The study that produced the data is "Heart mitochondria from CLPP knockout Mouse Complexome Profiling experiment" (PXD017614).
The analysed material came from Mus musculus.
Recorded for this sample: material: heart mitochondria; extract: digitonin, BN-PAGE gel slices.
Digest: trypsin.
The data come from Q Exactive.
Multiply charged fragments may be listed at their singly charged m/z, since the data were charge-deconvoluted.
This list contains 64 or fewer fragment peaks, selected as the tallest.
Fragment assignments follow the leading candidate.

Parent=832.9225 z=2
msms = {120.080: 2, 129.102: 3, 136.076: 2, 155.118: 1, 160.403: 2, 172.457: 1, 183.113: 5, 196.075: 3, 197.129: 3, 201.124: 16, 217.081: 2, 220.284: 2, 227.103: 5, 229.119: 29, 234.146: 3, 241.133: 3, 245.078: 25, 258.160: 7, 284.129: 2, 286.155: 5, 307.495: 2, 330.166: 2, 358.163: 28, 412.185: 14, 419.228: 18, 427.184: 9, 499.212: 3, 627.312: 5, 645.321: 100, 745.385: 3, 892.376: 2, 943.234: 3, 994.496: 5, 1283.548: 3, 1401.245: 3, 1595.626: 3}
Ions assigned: 234.146 is y2; 419.228 is y4; 645.321 is y6; 994.496 is y9; 229.119 is b2; 358.163 is b3; 129.102 is y1-H2O; 627.312 is y6-H2O; 201.124 is a2; 330.166 is a3; 197.129 is int VP; 217.081 is int DE-CO; 227.103 is int PE; 245.078 is int DE; 412.185 is int PEGQ; 136.076 is imm(Y)
Peptide matches:
1. IDELSLYSVPEGQSK, fairly high, 90%
Chemical formula: C73H117N17O27; Error: -0.0 ppm; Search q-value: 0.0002; Protein match: MICOS complex subunit Mic26 (Apoo, Q9DCZ4); Protein positions: 37-51